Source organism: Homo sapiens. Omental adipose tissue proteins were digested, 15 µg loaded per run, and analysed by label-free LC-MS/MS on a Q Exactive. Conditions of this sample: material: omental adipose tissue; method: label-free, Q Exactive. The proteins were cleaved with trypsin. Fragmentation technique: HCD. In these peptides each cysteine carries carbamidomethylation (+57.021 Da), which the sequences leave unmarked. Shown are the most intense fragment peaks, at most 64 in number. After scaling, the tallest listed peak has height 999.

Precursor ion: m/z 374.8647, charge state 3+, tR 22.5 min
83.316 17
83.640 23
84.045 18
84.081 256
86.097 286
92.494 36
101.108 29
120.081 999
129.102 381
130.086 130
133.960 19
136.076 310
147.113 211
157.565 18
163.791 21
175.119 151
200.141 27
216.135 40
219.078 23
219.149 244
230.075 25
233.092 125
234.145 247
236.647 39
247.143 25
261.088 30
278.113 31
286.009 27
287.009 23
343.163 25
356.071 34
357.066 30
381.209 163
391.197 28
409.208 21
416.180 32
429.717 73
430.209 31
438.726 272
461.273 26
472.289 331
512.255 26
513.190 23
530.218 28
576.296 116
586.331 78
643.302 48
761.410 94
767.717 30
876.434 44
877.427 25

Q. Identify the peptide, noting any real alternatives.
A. VFN(+0.98)GKDNISK (0.99)

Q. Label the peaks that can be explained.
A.
84.081 imm(K-NH3)
86.097 imm(L/I)
101.108 imm(K)
120.081 imm(F)
129.102 y1-H2O
130.086 y1-NH3
147.113 y1
216.135 y2-H2O
219.149 a2
230.075 int(DN)
234.145 y2
247.143 b2
343.163 int(DNI)
381.209 y7++
429.717 y8-H2O++
430.209 y8-NH3++
438.726 y8++
461.273 y4
512.255 y9++
576.296 y5
761.410 y7
876.434 y8

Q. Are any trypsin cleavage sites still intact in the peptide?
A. 1 missed: after K5.

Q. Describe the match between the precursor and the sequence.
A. The calculated m/z equals 374.8645; accordingly, the error equals +0.5 ppm.

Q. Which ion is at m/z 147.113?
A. m/z 147.113 corresponds to y1, i.e. the last residue (K), charge 1+.

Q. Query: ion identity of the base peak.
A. Ion: imm(F). m/z: 120.081. Corresponds to the immonium ion of phenylalanine.